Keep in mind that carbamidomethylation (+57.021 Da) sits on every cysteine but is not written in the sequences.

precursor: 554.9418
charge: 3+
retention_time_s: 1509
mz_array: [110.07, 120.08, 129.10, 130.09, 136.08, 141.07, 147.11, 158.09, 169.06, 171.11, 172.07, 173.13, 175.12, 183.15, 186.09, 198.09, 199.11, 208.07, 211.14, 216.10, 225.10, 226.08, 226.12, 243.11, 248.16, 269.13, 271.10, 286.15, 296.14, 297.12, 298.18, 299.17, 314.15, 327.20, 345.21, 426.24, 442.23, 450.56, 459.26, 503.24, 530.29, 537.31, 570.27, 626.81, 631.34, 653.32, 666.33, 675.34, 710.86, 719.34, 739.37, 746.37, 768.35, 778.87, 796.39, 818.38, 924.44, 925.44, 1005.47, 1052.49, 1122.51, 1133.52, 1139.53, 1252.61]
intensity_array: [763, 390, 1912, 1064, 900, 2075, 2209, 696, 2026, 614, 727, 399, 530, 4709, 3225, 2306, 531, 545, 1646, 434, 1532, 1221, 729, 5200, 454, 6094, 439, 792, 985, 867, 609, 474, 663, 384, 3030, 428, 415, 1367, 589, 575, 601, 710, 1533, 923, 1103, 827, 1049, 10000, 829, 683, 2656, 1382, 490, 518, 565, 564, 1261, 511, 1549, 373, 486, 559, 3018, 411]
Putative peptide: ANGAPISQGVDTANPTK with a sodium ion in place of a proton (+21.982 Da) (unlocalised)
Confidence: highly likely
Observed mass: 1661.804 Da
Marked peaks:
147.11,y1
248.16,y2
345.21,y3
459.26,y4
530.29,y5
631.34,y6
768.35,y7
924.44,y9
1052.49,y10
1139.53,y11
570.27,y11++
1252.61,y12
626.81,y12++
675.34,y13++
710.86,y14++
186.09,b2
243.11,b3
314.15,b4
739.37,b8
796.39,b9
1133.52,b12
129.10,y1-H2O
130.09,y1-NH3
327.20,y3-H2O
442.23,y4-NH3
1122.51,y11-NH3
666.33,y13-H2O++
169.06,b2-NH3
225.10,b3-H2O
226.08,b3-NH3
296.14,b4-H2O
297.12,b4-NH3
158.09,a2
286.15,a4
171.11,internal-PT-CO
172.07,internal-NG
183.15,internal-PI-CO
198.09,internal-SQ-H2O
199.11,internal-PT
211.14,internal-PI
216.10,internal-SQ
226.12,internal-GAP
298.18,internal-PIS
426.24,internal-PISQ

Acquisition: Organism: Homo sapiens. The proteins were cleaved with trypsin. Mass spectrometer Q Exactive, fragmentation HCD.